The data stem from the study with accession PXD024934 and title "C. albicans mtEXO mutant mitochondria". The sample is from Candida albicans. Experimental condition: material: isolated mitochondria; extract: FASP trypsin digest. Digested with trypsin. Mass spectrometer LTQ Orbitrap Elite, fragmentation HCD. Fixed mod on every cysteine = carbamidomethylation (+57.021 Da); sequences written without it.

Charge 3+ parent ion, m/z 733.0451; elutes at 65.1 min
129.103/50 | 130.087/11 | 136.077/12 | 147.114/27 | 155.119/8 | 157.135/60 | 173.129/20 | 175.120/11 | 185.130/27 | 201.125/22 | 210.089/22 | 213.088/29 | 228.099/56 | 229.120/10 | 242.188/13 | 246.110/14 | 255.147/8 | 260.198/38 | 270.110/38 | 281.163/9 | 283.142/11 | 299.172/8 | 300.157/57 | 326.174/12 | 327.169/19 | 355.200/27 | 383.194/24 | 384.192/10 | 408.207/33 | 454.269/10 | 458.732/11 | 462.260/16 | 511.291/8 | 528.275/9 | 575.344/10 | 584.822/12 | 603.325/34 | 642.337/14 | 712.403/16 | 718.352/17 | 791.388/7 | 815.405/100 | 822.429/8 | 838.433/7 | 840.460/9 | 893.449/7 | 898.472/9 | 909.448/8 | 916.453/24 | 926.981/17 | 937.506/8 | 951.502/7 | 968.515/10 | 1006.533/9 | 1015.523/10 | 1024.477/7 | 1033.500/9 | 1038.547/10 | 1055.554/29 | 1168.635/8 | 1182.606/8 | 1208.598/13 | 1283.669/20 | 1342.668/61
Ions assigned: 175.120 y1, 228.099 b3-H2O, 246.110 b3, 270.110 int GPD, 326.174 int PDL, 327.169 b4-H2O, 355.200 int TVGP, 383.194 int GPDL, 384.192 b5-H2O, 408.207 y7²⁺, 454.269 int PDLK, 458.732 y8²⁺, 603.325 y5, 718.352 y6, 815.405 y7, 838.433 b9-NH3, 898.472 y16²⁺, 916.453 y8, 926.981 y17²⁺, 1015.523 y9, 1182.606 b12, 1342.668 y12
Top candidate: GSTVGPDLKPTEVTPDNINSR
Probability correct: 99%
Other contenders: n/a
Molecular formula: C92H153N27O35; Precursor mass error: +5.1 ppm; Share of listed intensity explained: 44%; Bonds covered: 10 of 20